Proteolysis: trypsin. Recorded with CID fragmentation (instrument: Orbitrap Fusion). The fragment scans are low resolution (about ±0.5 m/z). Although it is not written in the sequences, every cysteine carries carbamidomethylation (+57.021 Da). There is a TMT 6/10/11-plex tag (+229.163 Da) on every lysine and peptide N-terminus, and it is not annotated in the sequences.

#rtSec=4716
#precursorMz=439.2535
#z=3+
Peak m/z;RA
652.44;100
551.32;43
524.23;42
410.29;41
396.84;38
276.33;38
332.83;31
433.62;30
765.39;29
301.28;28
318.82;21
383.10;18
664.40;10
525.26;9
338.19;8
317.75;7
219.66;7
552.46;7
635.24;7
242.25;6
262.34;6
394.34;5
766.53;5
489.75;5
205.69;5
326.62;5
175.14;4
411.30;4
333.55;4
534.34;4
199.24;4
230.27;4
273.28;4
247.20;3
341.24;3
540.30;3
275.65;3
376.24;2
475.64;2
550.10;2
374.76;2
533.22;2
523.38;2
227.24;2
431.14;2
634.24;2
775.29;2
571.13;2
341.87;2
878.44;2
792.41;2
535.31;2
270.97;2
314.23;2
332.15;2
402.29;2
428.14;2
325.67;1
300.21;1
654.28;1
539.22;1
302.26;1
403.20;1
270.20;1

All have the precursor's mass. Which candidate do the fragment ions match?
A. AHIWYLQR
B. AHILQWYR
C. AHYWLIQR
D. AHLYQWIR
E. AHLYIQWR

Answer: B (AHILQWYR). For the b and y ions, the match counts are 9 for A, 19 for B, 6 for C, 9 for D and 10 for E.

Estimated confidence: confident
Interpreted peaks:
175.14: y1
338.19: y2
524.23: y3
652.44: y4
326.62: y4^2
765.39: y5
383.10: y5^2
878.44: y6
301.28: b1
219.66: b2^2
551.32: b3
276.33: b3^2
664.40: b4
332.83: b4^2
396.84: b5^2
489.75: b6^2
635.24: y4-17
533.22: b3-18
273.28: a1
410.29: a2
523.38: a3
433.62: precursor-18^3
525.26: y3+i
552.46: b3+i
766.53: y5+i